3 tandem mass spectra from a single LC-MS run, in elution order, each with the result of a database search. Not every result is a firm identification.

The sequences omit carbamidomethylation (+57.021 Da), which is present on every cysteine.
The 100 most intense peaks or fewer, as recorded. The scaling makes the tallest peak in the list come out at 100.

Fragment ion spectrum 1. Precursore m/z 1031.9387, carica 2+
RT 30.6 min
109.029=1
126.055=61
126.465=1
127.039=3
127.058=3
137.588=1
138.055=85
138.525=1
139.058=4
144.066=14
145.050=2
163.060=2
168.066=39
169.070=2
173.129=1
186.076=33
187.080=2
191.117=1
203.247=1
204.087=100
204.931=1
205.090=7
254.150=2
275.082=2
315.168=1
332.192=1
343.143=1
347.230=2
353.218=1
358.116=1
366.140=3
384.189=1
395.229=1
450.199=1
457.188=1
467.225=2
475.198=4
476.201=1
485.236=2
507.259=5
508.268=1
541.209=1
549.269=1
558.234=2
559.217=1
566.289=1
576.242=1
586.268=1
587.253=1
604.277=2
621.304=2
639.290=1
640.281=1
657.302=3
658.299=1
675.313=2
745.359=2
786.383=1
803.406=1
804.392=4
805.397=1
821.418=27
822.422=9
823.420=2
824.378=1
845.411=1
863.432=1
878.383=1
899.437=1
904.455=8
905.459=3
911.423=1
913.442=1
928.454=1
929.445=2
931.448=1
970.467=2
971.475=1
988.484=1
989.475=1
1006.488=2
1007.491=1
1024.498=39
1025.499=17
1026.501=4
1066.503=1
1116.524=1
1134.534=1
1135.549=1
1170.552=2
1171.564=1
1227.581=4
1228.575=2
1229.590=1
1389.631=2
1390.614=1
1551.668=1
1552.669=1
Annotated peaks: HexNAc fragment = 138.055, HexNAc fragment iso1 = 139.058, HexNAc fragment = 144.066, HexNAc-2H2O = 168.066, HexNAc-2H2O iso1 = 169.070, a2 = 173.129, HexNAc-H2O = 186.076, HexNAc-H2O iso1 = 187.080, HexNAc = 204.087, HexNAc iso1 = 205.090, internal NC = 275.082, b3 = 315.168, y3 = 347.230, HexHexNAc = 366.140, b4-H2O = 457.188, b4 = 475.198, b4 iso1 = 476.201, y4 = 507.259, b5-H2O = 558.234, b5 = 576.242, y5-NH3 = 604.277, y5 = 621.304, b6-H2O = 657.302, b6 = 675.313, Y0 = 821.418, Y0 iso1 = 822.422, Y0 iso2 = 823.420, Y1 = 1024.498, Y1 iso1 = 1025.499, Y1 iso2 = 1026.501, Y1+Fuc = 1170.552, Y1+Fuc iso1 = 1171.564, Y2 = 1227.581, Y2 iso1 = 1228.575, Y3 = 1389.631
Sequences that fit:
1) SLN[+1241.4545]CTVK, probability 90%

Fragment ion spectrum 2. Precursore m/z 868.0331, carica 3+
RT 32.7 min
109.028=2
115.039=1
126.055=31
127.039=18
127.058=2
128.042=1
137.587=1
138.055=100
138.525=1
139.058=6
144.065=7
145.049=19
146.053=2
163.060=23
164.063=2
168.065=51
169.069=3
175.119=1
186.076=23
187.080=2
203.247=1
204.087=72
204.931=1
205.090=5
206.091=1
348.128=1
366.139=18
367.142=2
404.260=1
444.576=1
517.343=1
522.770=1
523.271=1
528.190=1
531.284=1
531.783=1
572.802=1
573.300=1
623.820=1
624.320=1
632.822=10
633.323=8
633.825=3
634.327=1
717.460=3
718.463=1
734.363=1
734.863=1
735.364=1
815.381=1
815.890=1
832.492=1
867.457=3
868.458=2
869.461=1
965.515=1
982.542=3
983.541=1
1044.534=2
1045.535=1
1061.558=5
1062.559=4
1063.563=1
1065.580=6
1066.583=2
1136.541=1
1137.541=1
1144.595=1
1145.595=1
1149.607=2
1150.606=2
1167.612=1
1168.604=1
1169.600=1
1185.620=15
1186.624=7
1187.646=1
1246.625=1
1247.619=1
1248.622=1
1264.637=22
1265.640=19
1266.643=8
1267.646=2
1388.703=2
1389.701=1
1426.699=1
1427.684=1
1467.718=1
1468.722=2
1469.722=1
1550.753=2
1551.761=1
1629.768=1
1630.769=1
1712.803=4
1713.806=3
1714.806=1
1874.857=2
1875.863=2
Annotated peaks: none
Sequences that fit: no peptide assigned

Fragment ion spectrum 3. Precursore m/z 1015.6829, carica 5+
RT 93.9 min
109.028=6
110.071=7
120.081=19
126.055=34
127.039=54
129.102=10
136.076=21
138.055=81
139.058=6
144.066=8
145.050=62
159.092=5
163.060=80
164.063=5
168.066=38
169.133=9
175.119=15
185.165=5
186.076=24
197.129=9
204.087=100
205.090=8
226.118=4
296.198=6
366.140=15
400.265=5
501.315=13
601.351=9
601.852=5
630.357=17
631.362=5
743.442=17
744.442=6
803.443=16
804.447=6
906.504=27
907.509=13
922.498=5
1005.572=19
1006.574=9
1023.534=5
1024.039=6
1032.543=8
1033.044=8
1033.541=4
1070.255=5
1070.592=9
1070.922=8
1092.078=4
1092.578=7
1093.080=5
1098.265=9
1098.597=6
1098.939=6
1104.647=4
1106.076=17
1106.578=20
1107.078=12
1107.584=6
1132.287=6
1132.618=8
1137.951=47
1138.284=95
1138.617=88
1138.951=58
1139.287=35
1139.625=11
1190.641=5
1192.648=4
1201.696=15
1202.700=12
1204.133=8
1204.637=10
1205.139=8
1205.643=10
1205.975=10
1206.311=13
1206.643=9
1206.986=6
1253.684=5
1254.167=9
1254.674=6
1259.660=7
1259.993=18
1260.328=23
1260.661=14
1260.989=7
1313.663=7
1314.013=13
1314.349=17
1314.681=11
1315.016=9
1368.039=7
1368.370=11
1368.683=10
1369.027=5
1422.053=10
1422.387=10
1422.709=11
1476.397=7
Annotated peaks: imm(F) = 120.081, imm(Y) = 136.076, HexNAc fragment = 138.055, HexNAc fragment iso1 = 139.058, HexNAc fragment = 144.066, HexNAc-2H2O = 168.066, internal PV-CO = 169.133, y1 = 175.119, HexNAc-H2O = 186.076, internal PV = 197.129, HexNAc = 204.087, HexNAc iso1 = 205.090, internal PVV = 296.198, HexHexNAc = 366.140, y3 = 400.265, y4 = 501.315, y10++ = 601.351, y10++ iso1 = 601.852, y5 = 630.357, y5 iso1 = 631.362, y6 = 743.442, y6 iso1 = 744.442, b7 = 803.443, b7 iso1 = 804.447, y7 = 906.504, y7 iso1 = 907.509, b16-NH3++ = 922.498, y8 = 1005.572, y8 iso1 = 1006.574, Y0+++ = 1070.255, Y0+++ iso1 = 1070.592, Y0+++ iso2 = 1070.922, y9 = 1104.647, Y1+++ = 1137.951, Y1+++ iso1 = 1138.284, Y1+++ iso2 = 1138.617, Y1+++ iso3 = 1138.951, y10 = 1201.696, y10 iso1 = 1202.700, Y3+++ = 1259.660, Y3+++ iso1 = 1259.993, Y3+++ iso2 = 1260.328, Y3+++ iso3 = 1260.661
Sequences that fit:
1) FRVVSVDISFRPLN[+1864.6342]ETFPVVYIETPKR selected as M+1, probability 90%

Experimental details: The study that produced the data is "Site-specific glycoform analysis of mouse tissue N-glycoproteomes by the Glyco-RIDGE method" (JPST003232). The sample was taken from Mus musculus. The sample: material: liver. The protein sample was treated with trypsin for digestion. The measurements were made on LTQ Orbitrap Velos.